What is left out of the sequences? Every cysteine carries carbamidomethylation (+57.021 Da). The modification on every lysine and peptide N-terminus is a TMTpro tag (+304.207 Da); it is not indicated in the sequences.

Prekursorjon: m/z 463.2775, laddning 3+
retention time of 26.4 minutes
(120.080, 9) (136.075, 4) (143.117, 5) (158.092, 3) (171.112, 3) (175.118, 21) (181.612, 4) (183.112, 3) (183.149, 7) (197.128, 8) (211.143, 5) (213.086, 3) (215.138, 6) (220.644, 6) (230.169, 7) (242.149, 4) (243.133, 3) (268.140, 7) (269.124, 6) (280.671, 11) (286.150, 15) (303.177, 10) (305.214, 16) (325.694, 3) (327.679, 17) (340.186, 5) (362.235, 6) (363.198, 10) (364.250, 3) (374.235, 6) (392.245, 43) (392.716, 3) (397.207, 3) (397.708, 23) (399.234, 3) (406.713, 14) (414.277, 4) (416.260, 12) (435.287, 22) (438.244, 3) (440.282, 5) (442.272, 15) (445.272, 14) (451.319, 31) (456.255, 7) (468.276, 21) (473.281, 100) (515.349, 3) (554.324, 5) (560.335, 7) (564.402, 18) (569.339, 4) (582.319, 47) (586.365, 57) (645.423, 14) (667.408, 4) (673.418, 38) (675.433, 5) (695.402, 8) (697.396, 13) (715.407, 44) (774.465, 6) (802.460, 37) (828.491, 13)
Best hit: SAPLEIGLQR
Estimated probability: 99%
Calculated monoisotopic mass: 1386.8156 Da
Mass error: -3.5 ppm
Bonds covered: 8 of 9
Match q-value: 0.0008
Source protein: Parafibromin (CDC73, Q6P1J9)
Position in protein: 111-120
Residues the ladder does not order: A2-P3
Matched peaks: y4 at 473.281; y5 at 586.365; y6 at 715.407; b1 at 392.245; b4 at 673.418; b5 at 802.460; a2 at 435.287; y1 at 175.118; intact tag at 305.214; y2-NH3 at 286.150; b2-H2O at 445.272; a4 at 645.423; y6-H2O at 697.396; y7 at 828.491; y3 at 416.260; y2 at 303.177; b3 at 560.335; int. PL-CO at 183.149; y4-NH3 at 456.255; a5 at 774.465; int. LE-CO at 215.138; int. PLE at 340.186; int. IG-CO at 143.117; int. PL at 211.143; int. LQ at 242.149; y5-NH3 at 569.339; int. IG at 171.112; a1 at 364.250; y1-NH3 at 158.092; y3-NH3 at 399.234; int. LE at 243.133

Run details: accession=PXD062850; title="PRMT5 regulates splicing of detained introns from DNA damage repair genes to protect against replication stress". The sample material stems from Homo sapiens. Recorded for this sample: material: Merkel cell carcinoma cells. The proteins underwent trypsin digestion. The fragmentation method was HCD, and the measurements were made on Orbitrap Eclipse.